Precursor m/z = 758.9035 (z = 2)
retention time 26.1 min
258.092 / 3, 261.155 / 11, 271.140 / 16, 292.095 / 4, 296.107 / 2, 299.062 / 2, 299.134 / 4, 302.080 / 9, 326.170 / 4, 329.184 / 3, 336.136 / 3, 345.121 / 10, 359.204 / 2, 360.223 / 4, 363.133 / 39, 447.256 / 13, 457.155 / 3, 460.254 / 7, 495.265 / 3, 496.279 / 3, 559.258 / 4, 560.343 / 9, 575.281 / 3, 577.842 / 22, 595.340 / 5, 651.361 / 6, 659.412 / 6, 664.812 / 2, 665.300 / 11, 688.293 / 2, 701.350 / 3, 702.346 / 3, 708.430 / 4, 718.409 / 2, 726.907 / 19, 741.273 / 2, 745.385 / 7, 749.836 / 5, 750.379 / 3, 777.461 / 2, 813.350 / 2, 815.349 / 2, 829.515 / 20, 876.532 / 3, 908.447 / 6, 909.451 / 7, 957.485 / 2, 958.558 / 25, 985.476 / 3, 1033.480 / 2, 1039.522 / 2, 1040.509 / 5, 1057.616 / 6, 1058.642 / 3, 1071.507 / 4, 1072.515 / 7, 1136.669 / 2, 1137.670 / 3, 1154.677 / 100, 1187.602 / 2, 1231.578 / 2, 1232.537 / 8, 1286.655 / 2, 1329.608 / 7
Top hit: ASGM(ox)PVEGLVLSVNK - high
Mods: oxidation on M4
Molecular formula: C65H113N17O22S
Calculated monoisotopic mass: 1515.7967 Da
Mass error: -2.8 ppm
Backbone bonds with an ion: 10 of 14
Protein match: Ribosomal protein S1 family protein (MXAN_3559, Q1D6H1)
Protein's organism: Myxococcus xanthus
Assigned peaks:
258.092 / 3 "?", 261.155 / 11 "y2", 271.140 / 16 "?", 292.095 / 4 "internal SGM(ox)", 296.107 / 2 "?", 299.062 / 2 "?", 299.134 / 4 "b4-CH4SO", 302.080 / 9 "?", 326.170 / 4 "internal PVE", 329.184 / 3 "?", 336.136 / 3 "?", 345.121 / 10 "b4-H2O", 359.204 / 2 "?", 360.223 / 4 "y3", 363.133 / 39 "b4", 447.256 / 13 "y4", 457.155 / 3 "?", 460.254 / 7 "?", 495.265 / 3 "?", 496.279 / 3 "internal PVEGL", 559.258 / 4 "b6", 560.343 / 9 "y5", 575.281 / 3 "?", 577.842 / 22 "y11²⁺", 595.340 / 5 "internal PVEGLV", 651.361 / 6 "y12²⁺", 659.412 / 6 "y6", 664.812 / 2 "?", 665.300 / 11 "?", 688.293 / 2 "b7", 701.350 / 3 "?", 702.346 / 3 "?", 708.430 / 4 "?", 718.409 / 2 "?", 726.907 / 19 "prec-CH4SO²⁺", 741.273 / 2 "?", 745.385 / 7 "?", 749.836 / 5 "?", 750.379 / 3 "?", 777.461 / 2 "?", 813.350 / 2 "?", 815.349 / 2 "?", 829.515 / 20 "y8", 876.532 / 3 "?", 908.447 / 6 "?", 909.451 / 7 "?", 957.485 / 2 "?", 958.558 / 25 "y9", 985.476 / 3 "?", 1033.480 / 2 "?", 1039.522 / 2 "?", 1040.509 / 5 "?", 1057.616 / 6 "y10", 1058.642 / 3 "?", 1071.507 / 4 "?", 1072.515 / 7 "?", 1136.669 / 2 "y11-H2O", 1137.670 / 3 "?", 1154.677 / 100 "y11", 1187.602 / 2 "?", 1231.578 / 2 "?", 1232.537 / 8 "?", 1286.655 / 2 "?", 1329.608 / 7 "?"

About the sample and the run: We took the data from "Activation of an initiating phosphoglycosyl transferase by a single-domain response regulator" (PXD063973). The sample comes from Myxococcus xanthus DK 1622. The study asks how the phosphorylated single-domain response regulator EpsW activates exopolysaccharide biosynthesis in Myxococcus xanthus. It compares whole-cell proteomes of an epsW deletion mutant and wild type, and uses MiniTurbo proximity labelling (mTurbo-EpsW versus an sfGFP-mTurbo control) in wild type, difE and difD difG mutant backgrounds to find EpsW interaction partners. The sample: strain: DK1622 background; material: cells. Cleavage enzyme: trypsin. Instrument: Orbitrap Exploris 480, HCD.